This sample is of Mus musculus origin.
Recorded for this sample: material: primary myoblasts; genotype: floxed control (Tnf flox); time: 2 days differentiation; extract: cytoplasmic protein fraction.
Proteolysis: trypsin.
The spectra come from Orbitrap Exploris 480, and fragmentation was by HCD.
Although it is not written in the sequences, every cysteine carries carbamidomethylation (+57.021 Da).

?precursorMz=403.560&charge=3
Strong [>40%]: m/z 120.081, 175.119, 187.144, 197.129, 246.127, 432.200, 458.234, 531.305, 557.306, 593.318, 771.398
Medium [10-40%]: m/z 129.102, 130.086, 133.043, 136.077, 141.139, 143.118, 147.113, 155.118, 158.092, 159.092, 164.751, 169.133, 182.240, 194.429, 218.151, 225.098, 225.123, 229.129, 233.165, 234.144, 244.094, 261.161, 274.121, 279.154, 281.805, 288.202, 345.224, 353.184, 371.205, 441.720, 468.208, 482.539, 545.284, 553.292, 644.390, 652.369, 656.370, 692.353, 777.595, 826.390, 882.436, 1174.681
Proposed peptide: IT(-h2o)LQDVVSHSK
Estimated confidence: fairly high
Lower-ranked matches: n/a
Monoisotopic mass: 1207.6561 Da; Explained intensity: 33%; Bond coverage: 8 of 10; Source protein: Ras GTPase-activating-like protein IQGAP1 (Iqgap1, Q9JKF1); Position in protein: 925-935; Organism: Mus musculus; Precursor neutral mass: 1207.658 Da; Residues the ladder does not order: I1-T2, L3-Q4
Matched peaks:
197.129,b2+
458.234,y4+
771.398,y7+
557.306,y5+
553.292,b5+
441.720,y8-NH3++
652.369,b6+
234.144,y2+
371.205,y3+
129.102,y1-H2O+
882.436,y8-NH3+
130.086,y1-NH3+
656.370,y6+
147.113,y1+
169.133,a2+
279.154,y5++